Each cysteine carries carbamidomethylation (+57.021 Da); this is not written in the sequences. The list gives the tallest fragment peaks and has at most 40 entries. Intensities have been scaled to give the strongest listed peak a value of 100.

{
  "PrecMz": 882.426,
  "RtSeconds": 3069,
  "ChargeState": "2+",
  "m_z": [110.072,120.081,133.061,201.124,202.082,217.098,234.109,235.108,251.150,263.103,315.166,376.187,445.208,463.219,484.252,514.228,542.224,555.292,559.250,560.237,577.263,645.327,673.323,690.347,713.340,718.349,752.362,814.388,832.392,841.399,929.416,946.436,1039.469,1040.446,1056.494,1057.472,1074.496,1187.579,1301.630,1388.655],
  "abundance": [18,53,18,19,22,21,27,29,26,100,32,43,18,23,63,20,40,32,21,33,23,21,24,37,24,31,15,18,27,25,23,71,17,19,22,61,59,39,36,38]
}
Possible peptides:
1. FDLSNLQNNYAHLTN: 99%
Mods: none
Elemental formula: C77H114N22O26
Calculated monoisotopic mass: 1762.8275 Da
Intensity explained: 84%
Protein's organism: Homo sapiens
Observed mass: 1762.837 Da
Residues whose order the peaks leave open: F1-D2, H12-L13
Annotated peaks:
110.072  immonium H
120.081  immonium F
133.061  y1
201.124  internal-LS
202.082  internal-SN
234.109  y2
235.108  a2
251.150  internal-HL
263.103  b2
315.166  internal-LSN
376.187  b3
445.208  b4-18
463.219  b4
484.252  y4
555.292  y5
559.250  b5-18
560.237  b5-17
577.263  b5
673.323  b6-17
690.347  b6
718.349  y6
814.388  y7-18
832.392  y7
929.416  y8-17
946.436  y8
1056.494  y9-18
1057.472  y9-17
1074.496  y9
1187.579  y10
1301.630  y11
1388.655  y12

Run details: Species: Homo sapiens. Peptides were fragmented with HCD.